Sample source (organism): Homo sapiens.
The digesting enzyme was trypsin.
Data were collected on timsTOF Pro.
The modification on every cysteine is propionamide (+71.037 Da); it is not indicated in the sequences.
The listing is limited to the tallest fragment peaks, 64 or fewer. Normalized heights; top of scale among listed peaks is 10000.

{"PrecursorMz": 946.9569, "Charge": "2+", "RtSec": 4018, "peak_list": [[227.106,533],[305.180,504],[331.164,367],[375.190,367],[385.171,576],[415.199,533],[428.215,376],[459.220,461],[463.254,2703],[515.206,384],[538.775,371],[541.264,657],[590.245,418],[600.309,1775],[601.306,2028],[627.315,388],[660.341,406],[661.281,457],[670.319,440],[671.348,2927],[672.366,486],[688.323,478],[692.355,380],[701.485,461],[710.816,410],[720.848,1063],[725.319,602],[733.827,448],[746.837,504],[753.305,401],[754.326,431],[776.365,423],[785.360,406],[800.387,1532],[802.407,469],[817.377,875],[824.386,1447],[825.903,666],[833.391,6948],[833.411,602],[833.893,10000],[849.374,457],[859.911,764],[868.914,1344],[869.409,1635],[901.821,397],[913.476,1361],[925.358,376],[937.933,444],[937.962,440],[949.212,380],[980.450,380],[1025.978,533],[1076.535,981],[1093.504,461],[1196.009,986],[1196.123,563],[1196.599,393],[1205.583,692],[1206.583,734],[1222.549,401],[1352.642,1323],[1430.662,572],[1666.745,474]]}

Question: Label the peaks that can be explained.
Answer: y3 +GTK (305.180), y5 +GT (463.254), y6 +H (600.309), y7 +A (671.348), y8 +E (800.387), y9 +I (913.476), y10 +Y (1076.535), y10²⁺ (538.775), y11 +E (1205.583), y12 +F (1352.642), y15²⁺ +PES (833.391), y16²⁺ +A (868.914), b6 (541.264), b7 +F (688.323), b8 +E (817.377), b9 +Y (980.450), b10 +I (1093.504), b11 +E (1222.549), b13 +AH (1430.662), y14-NH3²⁺ (776.365), y15-H2O²⁺ (824.386), y16-H2O²⁺ (859.911), b7-H2O (670.319), a7 (660.341), p-H2O²⁺ (937.962), APES internal (385.171), PESFE internal (590.245), y15²⁺ 13C (833.893), y16²⁺ 13C (869.409), y11 13C (1206.583)

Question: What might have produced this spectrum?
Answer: GVAPESFEYIEAHGTGTK
Confidence in the match: 0.99

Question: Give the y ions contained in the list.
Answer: y3, y5, y6, y7, y8, y9, y10, y11, y12, y15 and y16.